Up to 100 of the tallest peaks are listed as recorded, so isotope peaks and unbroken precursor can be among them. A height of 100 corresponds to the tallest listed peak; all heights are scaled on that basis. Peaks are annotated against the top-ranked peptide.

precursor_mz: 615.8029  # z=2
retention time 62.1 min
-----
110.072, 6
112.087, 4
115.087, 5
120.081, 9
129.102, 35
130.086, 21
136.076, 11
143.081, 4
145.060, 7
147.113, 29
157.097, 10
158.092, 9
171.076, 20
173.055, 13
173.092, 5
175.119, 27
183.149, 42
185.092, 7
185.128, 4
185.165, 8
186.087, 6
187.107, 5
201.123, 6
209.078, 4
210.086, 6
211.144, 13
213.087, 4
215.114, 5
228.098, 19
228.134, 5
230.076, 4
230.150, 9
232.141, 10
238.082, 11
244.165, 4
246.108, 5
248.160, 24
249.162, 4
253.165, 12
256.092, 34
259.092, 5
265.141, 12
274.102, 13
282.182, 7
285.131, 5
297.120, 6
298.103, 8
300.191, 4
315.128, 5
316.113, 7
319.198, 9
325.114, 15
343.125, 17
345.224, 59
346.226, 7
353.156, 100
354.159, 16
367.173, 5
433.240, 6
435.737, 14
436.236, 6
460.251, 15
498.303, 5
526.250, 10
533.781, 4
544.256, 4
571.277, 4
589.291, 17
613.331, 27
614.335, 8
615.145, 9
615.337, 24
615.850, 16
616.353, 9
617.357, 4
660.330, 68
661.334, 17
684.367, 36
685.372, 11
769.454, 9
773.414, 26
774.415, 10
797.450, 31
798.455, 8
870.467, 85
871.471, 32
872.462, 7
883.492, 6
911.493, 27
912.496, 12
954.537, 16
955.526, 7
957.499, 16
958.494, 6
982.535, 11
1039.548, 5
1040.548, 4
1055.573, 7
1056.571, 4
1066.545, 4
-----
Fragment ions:
| m/z | ion |
|---|---|
| 175.12 | y1 +R |
| 232.14 | y2 +G |
| 345.22 | y3 +I |
| 460.25 | y4 +D |
| 589.29 | y5 +E |
| 660.33 | y6 +A |
| 773.41 | y7 +I |
| 870.47 | y8 +P |
| 435.74 | y8²⁺ |
| 957.50 | y9 +S |
| 173.06 | b2 +DG |
| 274.10 | b3 +T |
| 571.28 | b6 +SPI |
| 158.09 | y1-NH3 |
| 215.11 | y2-NH3 |
| 256.09 | b3-H2O |
| 343.13 | b4-H2O |
| 145.06 | a2 |
| 246.11 | a3 |
| 282.18 | PIA internal |
| 298.10 | AED-H2O internal |
| 316.11 | AED internal |
| 526.25 | PIAED internal |
| 112.09 | immonium R-NH3 |
| 346.23 | y3 M+1 |
| 436.24 | y8²⁺ M+1 |
| 661.33 | y6 M+1 |
| 774.42 | y7 M+1 |
| 871.47 | y8 M+1 |
| 958.49 | y9 M+1 |
ID: DGTSPIAEDIGR - confident
Modified residues: none | Molecular formula: C50H83N15O21 | Calculated mass: 1229.5888 Da | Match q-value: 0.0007 | Order taken from the database: D1-G2

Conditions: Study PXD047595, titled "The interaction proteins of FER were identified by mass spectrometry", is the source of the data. The sample comes from Arabidopsis thaliana. Digestion enzyme: trypsin. These are HCD spectra acquired on Q Exactive Plus.